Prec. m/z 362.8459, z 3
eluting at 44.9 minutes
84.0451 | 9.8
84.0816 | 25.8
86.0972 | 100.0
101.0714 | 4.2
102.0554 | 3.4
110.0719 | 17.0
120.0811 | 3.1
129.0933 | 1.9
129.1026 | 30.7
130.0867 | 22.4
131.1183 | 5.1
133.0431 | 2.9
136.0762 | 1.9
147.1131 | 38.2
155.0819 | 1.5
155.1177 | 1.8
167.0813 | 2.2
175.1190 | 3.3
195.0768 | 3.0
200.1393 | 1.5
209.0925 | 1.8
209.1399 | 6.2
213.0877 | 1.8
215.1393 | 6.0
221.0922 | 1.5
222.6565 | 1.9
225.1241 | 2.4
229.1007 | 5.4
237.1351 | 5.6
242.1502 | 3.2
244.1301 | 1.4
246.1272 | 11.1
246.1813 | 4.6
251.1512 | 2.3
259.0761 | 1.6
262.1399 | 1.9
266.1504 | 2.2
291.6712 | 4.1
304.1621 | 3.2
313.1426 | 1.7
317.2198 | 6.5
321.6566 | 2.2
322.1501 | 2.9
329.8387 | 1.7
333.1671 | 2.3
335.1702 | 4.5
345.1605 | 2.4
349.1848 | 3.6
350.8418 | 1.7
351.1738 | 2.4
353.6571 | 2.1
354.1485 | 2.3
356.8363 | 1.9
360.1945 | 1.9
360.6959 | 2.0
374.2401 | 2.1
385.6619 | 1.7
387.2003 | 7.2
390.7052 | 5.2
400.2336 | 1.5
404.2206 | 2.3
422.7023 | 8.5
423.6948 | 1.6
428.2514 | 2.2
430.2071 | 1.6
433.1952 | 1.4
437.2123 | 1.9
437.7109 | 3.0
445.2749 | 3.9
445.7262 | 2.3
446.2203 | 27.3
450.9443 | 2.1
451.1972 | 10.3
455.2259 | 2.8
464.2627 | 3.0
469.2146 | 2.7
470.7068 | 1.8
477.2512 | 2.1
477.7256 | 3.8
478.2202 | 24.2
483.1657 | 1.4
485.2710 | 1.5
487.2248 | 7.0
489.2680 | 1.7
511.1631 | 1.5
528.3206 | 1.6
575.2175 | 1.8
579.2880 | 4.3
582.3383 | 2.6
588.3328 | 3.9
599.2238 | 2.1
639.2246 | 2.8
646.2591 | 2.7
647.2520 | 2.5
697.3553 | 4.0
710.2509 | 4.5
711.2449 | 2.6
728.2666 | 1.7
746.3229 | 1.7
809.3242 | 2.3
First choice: LQ(+0.98)M(+15.99)DHQAVK
ID confidence: 98%
Matched intensity: 60%
Protein's organism: Saccharomyces cerevisiae
Precursor neutral mass: 1085.516 Da
Order not shown by the fragments: none
Fragment matches:
147.1131 → y1
246.1813 → y2
317.2198 → y3
445.2749 → y4
582.3383 → y5
291.6712 → y5^2
697.3553 → y6
349.1848 → y6^2
422.7023 → y7^2
487.2248 → y8^2
385.6619 → b6^2
470.7068 → b8^2
129.1026 → y1-18
130.0867 → y1-17
428.2514 → y4-17
390.7052 → y7-64^2
455.2259 → y8-64^2
478.2202 → y8-18^2
225.1241 → b2-18
215.1393 → a2
356.8363 → parent-18^3
84.0451 → immonium Q-17
84.0816 → immonium K-17
86.0972 → immonium L/I
101.0714 → immonium Q
110.0719 → immonium H

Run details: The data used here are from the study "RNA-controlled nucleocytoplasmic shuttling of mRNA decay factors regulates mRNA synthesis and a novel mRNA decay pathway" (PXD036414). This one is from Saccharomyces cerevisiae. Recorded for this sample: treatment: anti-FLAG pull-down (bait Xrn1-FLAG); extract: SDS-PAGE in-gel tryptic digest. The digest was prepared with trypsin. Instrument: Q Exactive (fragmentation by HCD).